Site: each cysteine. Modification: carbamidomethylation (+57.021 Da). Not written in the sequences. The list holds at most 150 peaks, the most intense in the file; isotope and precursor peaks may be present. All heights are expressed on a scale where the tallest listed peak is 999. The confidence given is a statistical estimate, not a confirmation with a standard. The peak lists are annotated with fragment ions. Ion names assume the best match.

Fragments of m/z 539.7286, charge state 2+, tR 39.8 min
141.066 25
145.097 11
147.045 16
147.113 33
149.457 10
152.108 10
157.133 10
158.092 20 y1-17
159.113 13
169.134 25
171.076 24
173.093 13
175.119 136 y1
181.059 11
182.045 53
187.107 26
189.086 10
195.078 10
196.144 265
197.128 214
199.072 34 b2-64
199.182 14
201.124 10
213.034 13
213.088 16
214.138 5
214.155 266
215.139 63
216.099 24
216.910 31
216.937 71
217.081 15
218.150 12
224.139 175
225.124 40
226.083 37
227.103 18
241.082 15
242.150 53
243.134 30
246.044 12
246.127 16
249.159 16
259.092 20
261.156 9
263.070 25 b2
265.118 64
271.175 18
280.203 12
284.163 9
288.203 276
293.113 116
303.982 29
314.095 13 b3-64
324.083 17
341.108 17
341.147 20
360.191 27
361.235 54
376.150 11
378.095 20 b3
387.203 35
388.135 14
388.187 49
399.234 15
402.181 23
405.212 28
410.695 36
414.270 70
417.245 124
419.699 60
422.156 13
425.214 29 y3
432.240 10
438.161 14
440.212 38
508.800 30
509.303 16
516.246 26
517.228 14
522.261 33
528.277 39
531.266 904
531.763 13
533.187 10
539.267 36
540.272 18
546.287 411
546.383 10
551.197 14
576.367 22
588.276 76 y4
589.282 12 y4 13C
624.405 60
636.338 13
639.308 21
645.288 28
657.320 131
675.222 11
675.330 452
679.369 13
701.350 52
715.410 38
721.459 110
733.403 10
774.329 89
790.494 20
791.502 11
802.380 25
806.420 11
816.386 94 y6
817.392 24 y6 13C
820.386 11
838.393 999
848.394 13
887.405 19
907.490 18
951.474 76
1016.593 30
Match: DM(+15.99)DLYSYR - 0.90
PTMs: oxidation on M2
Protein match: Methylmalonate-semialdehyde/malonate-semialdehyde dehydrogenase [acylating], mitochondrial (ALDH6A1, Q07536)
Measured neutral mass: 1077.443 Da
Order taken from the database: D1-M2, S6-Y7
Looks chimeric with: QLYEEEIR, 2+, precursor 540.27. Ions: 242.150 b2, 288.203 y2, 405.212 b3, 417.245 y3, 546.287 y4, 675.330 y5, 838.393 y6, 951.474 y7

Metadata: organism=Bos taurus. Conditions of this sample: material: hypothalamic arcuate nucleus. Cleaved with trypsin. Run on Q Exactive HF, fragmented with HCD.